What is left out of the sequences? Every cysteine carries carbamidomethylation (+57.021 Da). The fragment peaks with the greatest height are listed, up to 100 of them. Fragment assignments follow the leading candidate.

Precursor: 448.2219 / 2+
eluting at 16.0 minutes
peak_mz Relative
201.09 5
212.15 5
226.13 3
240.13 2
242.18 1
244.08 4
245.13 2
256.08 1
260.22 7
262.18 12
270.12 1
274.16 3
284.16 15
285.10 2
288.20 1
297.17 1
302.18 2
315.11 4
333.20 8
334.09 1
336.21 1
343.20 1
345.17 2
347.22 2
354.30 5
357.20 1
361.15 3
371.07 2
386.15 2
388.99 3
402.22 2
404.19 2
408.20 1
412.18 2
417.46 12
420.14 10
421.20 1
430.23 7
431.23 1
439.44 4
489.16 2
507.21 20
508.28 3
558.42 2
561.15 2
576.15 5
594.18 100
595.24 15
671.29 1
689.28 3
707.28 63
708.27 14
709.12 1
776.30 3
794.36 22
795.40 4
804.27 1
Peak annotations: 244.08: y2-H2O+, 262.18: y2+, 274.16: a3+, 284.16: b3-H2O+, 302.18: b3+, 315.11: y3-H2O+, 333.20: y3+, 354.30: y7++, 361.15: a4+, 420.14: y4+, 421.20: y4+ M+1, 507.21: y5+, 508.28: y5+ M+1, 576.15: y6-H2O+, 594.18: y6+, 595.24: y6+ M+1, 689.28: y7-H2O+, 707.28: y7+, 708.27: y7+ M+1, 776.30: y8-H2O+, 794.36: y8+, 795.40: y8+ M+1
Peptide: TSISSSADK
Match confidence: 99%
Mods: none
Molecular formula: C35H62N10O17
Cleavages seen: 7 of 8
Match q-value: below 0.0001
From protein: Glucose-6-phosphate 1-dehydrogenase (zwf, P54547)
Protein positions: 63-71
Precursor neutral mass: 894.429 Da

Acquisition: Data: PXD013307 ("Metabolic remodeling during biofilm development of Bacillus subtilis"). Origin (species): Bacillus subtilis subsp. subtilis NCIB 3610 = ATCC 6051 = DSM 10. Proteins were cut into peptides with trypsin. Spectra were acquired by HCD fragmentation. MS2 resolution: low (0.5 m/z tolerance).